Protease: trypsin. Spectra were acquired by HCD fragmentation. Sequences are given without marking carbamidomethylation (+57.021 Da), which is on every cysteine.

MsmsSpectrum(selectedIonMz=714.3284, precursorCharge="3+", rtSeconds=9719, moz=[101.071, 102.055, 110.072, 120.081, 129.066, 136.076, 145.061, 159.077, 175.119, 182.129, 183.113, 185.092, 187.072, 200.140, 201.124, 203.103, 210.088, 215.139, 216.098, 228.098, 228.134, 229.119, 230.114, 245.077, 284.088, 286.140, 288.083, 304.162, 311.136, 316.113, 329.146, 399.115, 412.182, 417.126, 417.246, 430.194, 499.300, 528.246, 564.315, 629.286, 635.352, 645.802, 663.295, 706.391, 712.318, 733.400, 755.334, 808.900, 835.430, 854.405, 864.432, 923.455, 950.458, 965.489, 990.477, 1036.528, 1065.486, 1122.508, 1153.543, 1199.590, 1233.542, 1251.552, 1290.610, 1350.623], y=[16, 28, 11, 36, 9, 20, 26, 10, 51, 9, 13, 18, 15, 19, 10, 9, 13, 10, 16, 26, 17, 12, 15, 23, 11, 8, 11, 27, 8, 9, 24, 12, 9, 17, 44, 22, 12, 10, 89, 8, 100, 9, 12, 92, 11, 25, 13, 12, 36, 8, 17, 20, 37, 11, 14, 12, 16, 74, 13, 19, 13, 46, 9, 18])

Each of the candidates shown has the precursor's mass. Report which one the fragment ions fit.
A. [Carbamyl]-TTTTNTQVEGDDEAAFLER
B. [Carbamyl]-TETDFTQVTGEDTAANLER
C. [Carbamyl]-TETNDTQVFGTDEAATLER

Final answer: A, [Carbamyl]-TTTTNTQVEGDDEAAFLER. Counting the matched b and y ions gives 14 for A, 4 for B and 4 for C.

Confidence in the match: 0.99
Fragment assignments:
175.119: y1 +R
304.162: y2 +E
417.246: y3 +L
564.315: y4 +F
635.352: y5 +A
706.391: y6 +A
835.430: y7 +E
950.458: y8 +D
1065.486: y9 +D
1122.508: y10 +G
1251.552: y11 +E
1350.623: y12 +V
145.061: b1 +[Carbamyl]-T
663.295: b6
1233.542: y11-H2O
228.098: b2-H2O
329.146: b3-H2O
430.194: b4-H2O
159.077: int. EG-CO
185.092: int. TT-H2O
187.072: int. EG
200.140: int. QV-CO
201.124: int. VE-CO
203.103: int. TT
216.098: int. TN
228.134: int. QV
229.119: int. VE
230.114: int. TQ
245.077: int. DE
286.140: int. VEG
288.083: int. GDD
316.113: int. DEA
417.126: int. EGDD
101.071: Q immonium
102.055: E immonium
120.081: F immonium